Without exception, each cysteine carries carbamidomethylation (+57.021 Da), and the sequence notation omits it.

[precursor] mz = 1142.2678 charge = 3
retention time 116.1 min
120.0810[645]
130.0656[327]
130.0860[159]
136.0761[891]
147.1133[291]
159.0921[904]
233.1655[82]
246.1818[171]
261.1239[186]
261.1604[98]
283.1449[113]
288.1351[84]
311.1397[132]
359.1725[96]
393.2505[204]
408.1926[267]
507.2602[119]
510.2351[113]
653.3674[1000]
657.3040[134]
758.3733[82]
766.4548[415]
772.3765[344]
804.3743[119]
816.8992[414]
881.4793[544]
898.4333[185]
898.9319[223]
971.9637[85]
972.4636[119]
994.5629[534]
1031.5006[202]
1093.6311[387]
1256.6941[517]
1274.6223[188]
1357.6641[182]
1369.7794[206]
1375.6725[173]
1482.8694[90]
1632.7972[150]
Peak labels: 147.1133 -> y1 +K | 246.1818 -> y2 +V | 393.2505 -> y3 +F | 653.3674 -> y5 +PY | 766.4548 -> y6 +L | 881.4793 -> y7 +D | 994.5629 -> y8 +L | 1093.6311 -> y9 +V | 1256.6941 -> y10 +Y | 1369.7794 -> y11 +L | 1482.8694 -> y12 +L | 510.2351 -> b5 | 657.3040 -> b6 +F | 804.3743 -> b7 +F | 1031.5006 -> b10 +GGI | 1274.6223 -> b13 +SGV | 1375.6725 -> b14 +T | 1632.7972 -> b16 +WA | 130.0860 -> y1-NH3 | 288.1351 -> b3-H2O | 1357.6641 -> b14-H2O | 233.1655 -> internal FL-CO | 261.1239 -> internal PY | 261.1604 -> internal FL | 283.1449 -> internal YF-CO | 311.1397 -> internal YF | 359.1725 -> internal TWA | 408.1926 -> internal PYF | 507.2602 -> internal PYFV | 120.0810 -> immonium F | 136.0761 -> immonium Y | 159.0921 -> immonium W
Proposed peptide: FTGGFFFGGISGVTWAYFLLYVLDLPYFVK
Estimated confidence: almost certain
Mods: none; Theoretical neutral mass: 3423.7624 Da; Bonds covered: 18 of 29; Neutral mass: 3423.782 Da

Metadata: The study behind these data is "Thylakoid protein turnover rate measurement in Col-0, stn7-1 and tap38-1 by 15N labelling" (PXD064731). The sample under study is from Arabidopsis thaliana. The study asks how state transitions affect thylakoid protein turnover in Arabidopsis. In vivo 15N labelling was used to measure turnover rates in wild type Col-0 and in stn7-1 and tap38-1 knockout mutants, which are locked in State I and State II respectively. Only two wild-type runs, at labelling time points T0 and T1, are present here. Recorded for this sample: strain: Col-0; genotype: wild type; treatment: 15N metabolic labelling. Digestion was done with trypsin. Fragment spectra were generated by HCD and measured on Orbitrap Exploris 240.